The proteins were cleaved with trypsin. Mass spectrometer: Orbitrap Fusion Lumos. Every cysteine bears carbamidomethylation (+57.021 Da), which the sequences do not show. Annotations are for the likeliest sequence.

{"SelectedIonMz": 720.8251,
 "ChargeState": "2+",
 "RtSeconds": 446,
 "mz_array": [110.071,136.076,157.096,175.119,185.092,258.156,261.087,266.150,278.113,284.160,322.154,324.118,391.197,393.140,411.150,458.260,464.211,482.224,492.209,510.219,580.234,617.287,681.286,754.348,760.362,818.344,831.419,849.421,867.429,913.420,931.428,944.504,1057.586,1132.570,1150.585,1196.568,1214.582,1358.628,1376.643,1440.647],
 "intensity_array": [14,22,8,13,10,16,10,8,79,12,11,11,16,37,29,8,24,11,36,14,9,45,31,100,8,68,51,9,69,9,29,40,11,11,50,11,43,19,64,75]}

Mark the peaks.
{"y1": 175.119, "y2": 322.154, "y4": 580.234, "y5": 681.286, "y6": 818.344, "y7": 931.428, "y10": 1214.582, "b3": 324.118, "b4": 411.150, "b5": 510.219, "b7": 760.362, "y2-CH4SO": 258.156, "y5-CH4SO": 617.287, "y6-CH4SO": 754.348, "y7-CH4SO": 867.429, "y7-H2O": 913.420, "y10-CH4SO": 1150.585, "y10-H2O": 1196.568, "b4-H2O": 393.140, "b5-H2O": 492.209, "a5": 482.224, "parent": 1440.647, "int(PSV-H2O)": 266.150, "int(PSV)": 284.160, "immonium H": 110.071}

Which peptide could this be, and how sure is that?
(-17.03)-QDPSVLHTEEM(+15.99)R
How sure: 99%